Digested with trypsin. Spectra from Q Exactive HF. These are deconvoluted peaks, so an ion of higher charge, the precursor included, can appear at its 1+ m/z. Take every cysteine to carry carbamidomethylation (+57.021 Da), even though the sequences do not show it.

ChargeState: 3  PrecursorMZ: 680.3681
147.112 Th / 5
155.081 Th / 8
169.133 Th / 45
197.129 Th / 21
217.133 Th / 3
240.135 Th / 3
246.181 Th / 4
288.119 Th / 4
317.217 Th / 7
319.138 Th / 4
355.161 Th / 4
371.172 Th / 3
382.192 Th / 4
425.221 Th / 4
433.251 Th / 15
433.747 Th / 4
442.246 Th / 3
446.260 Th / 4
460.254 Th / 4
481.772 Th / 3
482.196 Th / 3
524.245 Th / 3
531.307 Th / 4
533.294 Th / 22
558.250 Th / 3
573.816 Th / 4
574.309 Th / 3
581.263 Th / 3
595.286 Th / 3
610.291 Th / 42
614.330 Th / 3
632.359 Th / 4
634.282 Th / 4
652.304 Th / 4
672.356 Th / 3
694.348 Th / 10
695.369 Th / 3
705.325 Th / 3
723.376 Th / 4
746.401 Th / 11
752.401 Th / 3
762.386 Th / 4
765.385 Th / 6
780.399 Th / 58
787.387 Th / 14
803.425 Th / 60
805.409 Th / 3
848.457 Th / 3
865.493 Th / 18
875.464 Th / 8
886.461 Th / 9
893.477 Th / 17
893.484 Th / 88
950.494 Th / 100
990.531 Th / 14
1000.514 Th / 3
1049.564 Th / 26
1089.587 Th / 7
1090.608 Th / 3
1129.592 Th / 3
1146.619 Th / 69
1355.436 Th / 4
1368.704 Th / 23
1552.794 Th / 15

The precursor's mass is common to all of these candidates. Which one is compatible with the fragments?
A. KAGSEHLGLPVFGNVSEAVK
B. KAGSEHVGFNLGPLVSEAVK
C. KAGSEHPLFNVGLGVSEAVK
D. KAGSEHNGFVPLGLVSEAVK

Option A, KAGSEHLGLPVFGNVSEAVK. Matching the b and y ions to the spectrum gives 19 for A, 8 for B, 8 for C and 8 for D.

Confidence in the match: 0.99
Assigned peaks: 950.494 -> y9, 893.484 -> b9, 1146.619 -> y11, 803.425 -> y8, 780.399 -> b8, 169.133 -> int. PV-CO, 610.291 -> b6, 1049.564 -> y10, 533.294 -> y5, 197.129 -> int. PV, 865.493 -> a9, 990.531 -> b10, 746.401 -> y7, 875.464 -> b9-H2O, 317.217 -> y3, 1089.587 -> b11, 147.112 -> y1, 246.181 -> y2, 288.119 -> int. SEA, 573.816 -> y11(2+), 446.260 -> y4, 762.386 -> b8-H2O, 632.359 -> y6, 723.376 -> b7, 319.138 -> int. FGN, 382.192 -> b8-NH3(2+), 1129.592 -> y11-NH3, 695.369 -> b14-H2O(2+), 752.401 -> a8, 614.330 -> int. PVFGNV, 848.457 -> y16(2+), 240.135 -> b3-NH3